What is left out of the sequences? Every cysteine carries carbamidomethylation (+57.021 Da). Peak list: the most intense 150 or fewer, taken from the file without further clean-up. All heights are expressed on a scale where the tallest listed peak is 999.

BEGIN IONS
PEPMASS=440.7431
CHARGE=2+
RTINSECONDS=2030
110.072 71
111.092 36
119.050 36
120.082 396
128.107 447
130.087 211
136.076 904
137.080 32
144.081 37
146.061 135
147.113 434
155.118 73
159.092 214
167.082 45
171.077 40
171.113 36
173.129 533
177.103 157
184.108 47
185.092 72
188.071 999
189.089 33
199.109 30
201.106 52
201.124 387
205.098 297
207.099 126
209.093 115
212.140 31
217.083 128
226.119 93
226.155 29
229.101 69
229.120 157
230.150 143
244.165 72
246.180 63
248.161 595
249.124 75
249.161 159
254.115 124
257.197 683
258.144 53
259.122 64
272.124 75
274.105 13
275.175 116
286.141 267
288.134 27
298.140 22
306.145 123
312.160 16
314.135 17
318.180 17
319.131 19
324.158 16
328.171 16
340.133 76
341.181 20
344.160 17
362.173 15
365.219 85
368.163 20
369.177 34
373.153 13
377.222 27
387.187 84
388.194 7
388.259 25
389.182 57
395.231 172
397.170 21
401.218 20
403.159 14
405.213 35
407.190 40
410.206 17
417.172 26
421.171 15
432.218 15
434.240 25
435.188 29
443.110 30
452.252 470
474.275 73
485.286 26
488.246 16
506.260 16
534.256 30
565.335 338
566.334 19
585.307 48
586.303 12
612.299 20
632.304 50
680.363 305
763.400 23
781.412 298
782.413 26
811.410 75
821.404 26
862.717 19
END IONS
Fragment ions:
y1 +K 147.113
y2 +T 248.161
y3 +F 395.231
y4 +G 452.252
y5 +I 565.335
y6 +D 680.363
y7 +T 781.412
b2 +VT 201.124
y1-NH3 130.087
y2-H2O 230.150
y3-H2O 377.222
y4-H2O 434.240
y7-H2O 763.400
b3-H2O 298.140
a2 173.129
int DIG 286.141
int GFT-H2O 288.134
int GFT 306.145
int IGF 318.180
int TDIG 387.187
F immonium 120.082
int TDIG 13C 388.194
y5 13C 566.334
y7 13C 782.413
Peptide candidates:
1) VTDIGFTK - very high, 99%
Molecular formula: C40H65N9O13 | Precursor error: +1.7 ppm | Intensity explained: 41% | Cleavages seen: 7 of 7 | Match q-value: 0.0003 | Neutral mass: 879.472 Da

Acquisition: For digestion, trypsin was used. Note that the instrument was Q Exactive.